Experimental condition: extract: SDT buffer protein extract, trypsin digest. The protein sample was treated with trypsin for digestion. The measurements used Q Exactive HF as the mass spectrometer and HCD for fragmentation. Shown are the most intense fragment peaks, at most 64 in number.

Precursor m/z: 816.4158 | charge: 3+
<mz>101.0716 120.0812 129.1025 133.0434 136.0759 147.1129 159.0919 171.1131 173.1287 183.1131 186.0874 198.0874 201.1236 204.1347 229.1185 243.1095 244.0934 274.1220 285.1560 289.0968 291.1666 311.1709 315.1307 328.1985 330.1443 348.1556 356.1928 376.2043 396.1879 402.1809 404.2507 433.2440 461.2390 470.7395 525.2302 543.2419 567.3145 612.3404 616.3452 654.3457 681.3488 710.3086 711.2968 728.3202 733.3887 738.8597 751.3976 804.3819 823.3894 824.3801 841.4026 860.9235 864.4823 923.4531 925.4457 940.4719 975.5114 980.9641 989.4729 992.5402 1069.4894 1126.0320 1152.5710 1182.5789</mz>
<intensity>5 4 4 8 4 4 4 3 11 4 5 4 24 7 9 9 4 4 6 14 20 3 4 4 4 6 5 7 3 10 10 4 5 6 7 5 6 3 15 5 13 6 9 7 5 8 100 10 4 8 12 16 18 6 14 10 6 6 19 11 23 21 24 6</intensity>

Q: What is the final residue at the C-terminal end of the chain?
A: Residue: lysine (K).

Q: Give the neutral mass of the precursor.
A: Using (m/z − 1.00728) × 3, the mass is 2446.226 Da.

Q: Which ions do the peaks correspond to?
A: 147.11: y1 +K | 204.13: y2 +G | 291.17: y3 +S | 404.25: y4 +L | 567.31: y5 +Y | 654.35: y6 +S | 751.40: y7 +P | 376.20: y7^2 | 864.48: y8 +I | 992.54: y9 +Q | 1152.57: y10 +C[Carbamidomethyl] | 229.12: b2 +EV | 543.24: b5 +ANE | 728.32: b8 +GGA | 841.40: b9 +L | 940.47: b10 +V | 1182.58: b13 +AGN | 129.10: y1-H2O | 733.39: y7-H2O | 975.51: y9-NH3 | 681.35: y12-H2O^2 | 396.19: b4-H2O | 525.23: b5-H2O | 710.31: b8-H2O | 711.30: b8-NH3 | 823.39: b9-H2O | 824.38: b9-NH3 | 923.45: b10-NH3 | 201.12: a2 | 171.11: internal VA | 186.09: internal AN | 243.11: internal AGN | 244.09: internal NE | 274.12: internal IC[Carbamidomethyl] | 285.16: internal VAN | 289.10: internal C[Carbamidomethyl]Q | 315.13: internal ANE | 330.14: internal PSY-H2O | 348.16: internal PSY | 356.19: internal AGNI | 402.18: internal IC[Carbamidomethyl]Q | 461.24: internal IPSY | 101.07: Imm-Q | 133.04: Imm-C(cam) | 136.08: Imm-Y

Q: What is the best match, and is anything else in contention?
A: EVANEGGALVAGNIC[Carbamidomethyl]QIPSYLSGK
Confidence: near certain

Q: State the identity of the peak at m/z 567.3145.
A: m/z: 567.3145 | Ion: y5 | Description: the last 5 residues (YLSGK), charge 1+

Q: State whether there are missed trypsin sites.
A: There are none.

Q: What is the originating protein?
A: Betaine--homocysteine S-methyltransferase 1-like isoform X1 (LOC116297504, A0A6P8I1E8, Actinia tenebrosa), residues 102 to 125.

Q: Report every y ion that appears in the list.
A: y1, y2, y3, y4, y5, y6, y7, y8, y9 and y10.